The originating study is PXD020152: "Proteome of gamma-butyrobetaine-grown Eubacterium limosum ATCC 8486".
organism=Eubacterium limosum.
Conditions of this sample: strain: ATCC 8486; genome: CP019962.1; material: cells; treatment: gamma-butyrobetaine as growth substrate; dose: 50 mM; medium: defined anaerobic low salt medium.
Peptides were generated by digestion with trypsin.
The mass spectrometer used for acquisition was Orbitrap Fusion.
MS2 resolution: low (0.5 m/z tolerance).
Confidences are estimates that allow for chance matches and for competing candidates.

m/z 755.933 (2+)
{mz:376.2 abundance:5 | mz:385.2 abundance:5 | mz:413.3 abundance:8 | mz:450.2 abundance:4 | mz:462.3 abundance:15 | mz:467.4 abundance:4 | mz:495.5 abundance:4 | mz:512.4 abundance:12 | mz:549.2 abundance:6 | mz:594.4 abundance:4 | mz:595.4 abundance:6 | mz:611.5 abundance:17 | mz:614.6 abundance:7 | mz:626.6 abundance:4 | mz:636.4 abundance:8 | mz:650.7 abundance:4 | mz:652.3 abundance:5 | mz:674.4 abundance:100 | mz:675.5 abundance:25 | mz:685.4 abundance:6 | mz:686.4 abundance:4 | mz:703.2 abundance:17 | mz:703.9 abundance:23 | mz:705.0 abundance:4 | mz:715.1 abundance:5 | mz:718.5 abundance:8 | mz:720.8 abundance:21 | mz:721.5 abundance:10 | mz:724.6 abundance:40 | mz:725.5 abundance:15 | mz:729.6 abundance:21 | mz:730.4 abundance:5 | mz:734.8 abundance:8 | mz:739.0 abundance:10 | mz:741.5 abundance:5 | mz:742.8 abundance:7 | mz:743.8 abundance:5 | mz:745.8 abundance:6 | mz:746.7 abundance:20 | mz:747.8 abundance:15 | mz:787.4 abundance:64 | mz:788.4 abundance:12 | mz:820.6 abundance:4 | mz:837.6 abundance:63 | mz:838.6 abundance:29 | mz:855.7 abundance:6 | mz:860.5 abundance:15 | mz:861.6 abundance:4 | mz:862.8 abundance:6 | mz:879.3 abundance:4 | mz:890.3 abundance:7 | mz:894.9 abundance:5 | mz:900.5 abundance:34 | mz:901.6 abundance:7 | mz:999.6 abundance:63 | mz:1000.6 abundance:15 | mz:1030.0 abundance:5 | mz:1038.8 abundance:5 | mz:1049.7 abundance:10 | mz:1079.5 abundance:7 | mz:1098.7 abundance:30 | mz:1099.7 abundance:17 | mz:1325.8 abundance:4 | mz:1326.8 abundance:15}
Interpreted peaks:
y4: 462.3
y6 +PD: 674.4
y7 +L: 787.4
y8 +L: 900.5
y9 +V: 999.6
y10 +V: 1098.7
y12 +NI: 1325.8
b4: 413.3
b5 +V: 512.4
b6 +V: 611.5
b7 +L: 724.6
b8 +L: 837.6
b10 +PD: 1049.7
b6-NH3: 594.4
b8-NH3: 820.6
precursor-H2O++: 746.7
y6 iso1: 675.5
b7 iso1: 725.5
y7 iso1: 788.4
b8 iso1: 838.6
y8 iso1: 901.6
y9 iso1: 1000.6
y10 iso1: 1099.7
Call: GKNIVVLLPDTGER (near certain)
PTMs: none; Calculated mass: 1509.8515 Da; Matched intensity: 65%; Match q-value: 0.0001; Measured neutral mass: 1509.851 Da; Order taken from the database: G1-K2, N3-I4, P9-D10, T11-R14